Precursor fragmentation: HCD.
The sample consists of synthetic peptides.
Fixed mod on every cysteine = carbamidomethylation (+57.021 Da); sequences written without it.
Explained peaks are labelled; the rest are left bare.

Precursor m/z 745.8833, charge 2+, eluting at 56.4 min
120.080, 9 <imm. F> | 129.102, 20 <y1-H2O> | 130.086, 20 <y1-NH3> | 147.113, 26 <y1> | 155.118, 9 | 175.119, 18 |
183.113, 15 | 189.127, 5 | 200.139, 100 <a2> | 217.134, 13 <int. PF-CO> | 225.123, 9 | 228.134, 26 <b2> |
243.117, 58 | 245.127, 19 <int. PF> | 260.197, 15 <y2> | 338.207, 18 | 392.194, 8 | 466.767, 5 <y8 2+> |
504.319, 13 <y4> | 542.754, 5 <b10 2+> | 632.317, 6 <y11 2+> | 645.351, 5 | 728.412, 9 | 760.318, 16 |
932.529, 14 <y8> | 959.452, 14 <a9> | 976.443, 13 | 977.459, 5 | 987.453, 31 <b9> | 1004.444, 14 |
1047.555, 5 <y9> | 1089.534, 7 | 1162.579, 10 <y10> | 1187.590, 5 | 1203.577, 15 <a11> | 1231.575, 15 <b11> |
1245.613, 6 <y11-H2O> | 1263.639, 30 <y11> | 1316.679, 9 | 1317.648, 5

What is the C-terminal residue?
Lysine, symbol K.

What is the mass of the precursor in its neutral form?
A neutral mass of 1489.752 Da follows from (m/z − 1.00728) × 2.

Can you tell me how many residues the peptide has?
Its length is 13 residues.

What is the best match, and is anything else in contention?
NITDDSRGQPFIK - 99%